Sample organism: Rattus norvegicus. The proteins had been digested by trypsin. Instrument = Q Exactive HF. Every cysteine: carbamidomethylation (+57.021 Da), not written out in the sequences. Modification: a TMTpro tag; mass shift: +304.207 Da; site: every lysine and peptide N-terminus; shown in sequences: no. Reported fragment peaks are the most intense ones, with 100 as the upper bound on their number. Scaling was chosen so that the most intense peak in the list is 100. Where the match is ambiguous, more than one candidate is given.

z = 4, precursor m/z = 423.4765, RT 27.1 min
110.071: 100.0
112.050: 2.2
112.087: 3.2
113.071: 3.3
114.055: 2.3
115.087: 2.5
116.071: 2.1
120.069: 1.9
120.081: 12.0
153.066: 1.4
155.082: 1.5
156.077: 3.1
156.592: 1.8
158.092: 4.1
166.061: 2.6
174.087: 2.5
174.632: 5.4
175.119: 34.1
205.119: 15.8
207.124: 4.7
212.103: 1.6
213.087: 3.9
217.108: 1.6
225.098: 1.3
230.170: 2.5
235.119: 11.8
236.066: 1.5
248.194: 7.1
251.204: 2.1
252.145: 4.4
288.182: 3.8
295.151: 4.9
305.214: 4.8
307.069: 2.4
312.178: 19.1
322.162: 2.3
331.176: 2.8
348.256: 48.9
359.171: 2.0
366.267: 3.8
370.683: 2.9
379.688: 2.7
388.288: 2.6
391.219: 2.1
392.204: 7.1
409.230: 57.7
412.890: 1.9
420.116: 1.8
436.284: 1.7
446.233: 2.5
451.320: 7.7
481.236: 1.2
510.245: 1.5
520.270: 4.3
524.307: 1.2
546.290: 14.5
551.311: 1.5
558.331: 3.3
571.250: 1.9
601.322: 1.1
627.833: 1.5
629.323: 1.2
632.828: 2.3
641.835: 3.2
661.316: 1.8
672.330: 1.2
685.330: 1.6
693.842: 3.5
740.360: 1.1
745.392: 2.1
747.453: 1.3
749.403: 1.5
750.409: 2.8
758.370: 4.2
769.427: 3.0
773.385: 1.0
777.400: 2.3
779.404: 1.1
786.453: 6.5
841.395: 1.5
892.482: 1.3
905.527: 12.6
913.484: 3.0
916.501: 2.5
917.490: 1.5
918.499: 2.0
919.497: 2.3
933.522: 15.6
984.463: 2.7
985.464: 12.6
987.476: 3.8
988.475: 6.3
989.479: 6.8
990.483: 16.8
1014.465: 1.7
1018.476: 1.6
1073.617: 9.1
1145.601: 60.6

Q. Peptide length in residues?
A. Residues: 13.

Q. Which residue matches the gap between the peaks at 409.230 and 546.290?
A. A gap of 137.060 fits histidine (H), residue mass 137.059.

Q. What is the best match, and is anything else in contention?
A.
1. GGRPGGFPDHPHR 99%

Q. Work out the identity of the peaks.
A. imm. H = 110.07, imm. R-NH3 = 112.09, imm. F = 120.08, int(PG) = 155.08, y_2²⁺ = 156.59, y_1-NH3 = 158.09, y_1 = 175.12, y_3²⁺ = 205.12, int(HP-CO) = 207.12, int(PGG) = 212.10, int(PD) = 213.09, int(HP) = 235.12, b_3²⁺ = 288.18, y_2-NH3 = 295.15, intact tag = 305.21, y_2 = 312.18, int(PGGF) = 359.17, y_6-H2O²⁺ = 370.68, y_6²⁺ = 379.69, y_3-H2O = 391.22, y_3-NH3 = 392.20, y_3 = 409.23, y_9²⁺ = 510.25, y_4 = 546.29, b_3-NH3 = 558.33, int(PGGFPD) = 571.25, b_10-H2O²⁺ = 632.83, b_10²⁺ = 641.84, y_5 = 661.32, y_6-H2O = 740.36, y_6 = 758.37, b_6-NH3 = 769.43, b_6 = 786.45, a_7 = 905.53, b_7-NH3 = 916.50, b_7 = 933.52, b_9 = 1145.60

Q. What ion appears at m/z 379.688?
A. The peak at m/z 379.688 is assigned to y_6²⁺, which represents the last 6 residues (PDHPHR), charge 2+.

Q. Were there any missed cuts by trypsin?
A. Missed sites: 0.